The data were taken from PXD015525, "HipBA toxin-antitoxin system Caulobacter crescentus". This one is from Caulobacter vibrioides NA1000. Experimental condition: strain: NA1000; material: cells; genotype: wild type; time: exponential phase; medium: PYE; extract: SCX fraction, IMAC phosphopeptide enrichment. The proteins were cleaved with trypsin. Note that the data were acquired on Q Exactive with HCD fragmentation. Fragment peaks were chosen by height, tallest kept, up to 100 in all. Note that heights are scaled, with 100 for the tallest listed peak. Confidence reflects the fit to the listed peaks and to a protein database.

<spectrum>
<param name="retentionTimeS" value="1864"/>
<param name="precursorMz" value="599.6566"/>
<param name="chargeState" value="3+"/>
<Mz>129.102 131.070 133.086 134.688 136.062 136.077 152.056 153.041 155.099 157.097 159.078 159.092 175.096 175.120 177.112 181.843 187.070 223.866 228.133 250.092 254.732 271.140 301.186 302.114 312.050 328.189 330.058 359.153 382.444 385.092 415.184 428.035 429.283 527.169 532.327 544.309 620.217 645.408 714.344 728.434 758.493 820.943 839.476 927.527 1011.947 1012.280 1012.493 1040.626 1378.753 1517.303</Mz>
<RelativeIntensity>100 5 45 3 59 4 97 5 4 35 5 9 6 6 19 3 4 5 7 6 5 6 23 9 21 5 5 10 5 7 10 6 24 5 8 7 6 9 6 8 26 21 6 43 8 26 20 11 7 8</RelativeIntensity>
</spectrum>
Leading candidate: GVADLDWLAQALDKPGK
Estimated probability: 0.99
Calculated mass: 1795.9468 Da
Precursor error: +0.6 ppm
Share of listed intensity explained: 39%
Backbone bonds with an ion: 8 of 16
Protein's organism: Caulobacter vibrioides
Precursor neutral mass: 1795.948 Da
Interpreted peaks: y3+ at 301.186; y4+ at 429.283; y5+ at 544.309; y7+ at 728.434; y9+ at 927.527; y10+ at 1040.626; y15++ at 820.943; b2+ at 157.097; b3+ at 228.133; y8-NH3+ at 839.476; a2+ at 129.102; int AQA at 271.140; int ADLD at 415.184; imm W at 159.092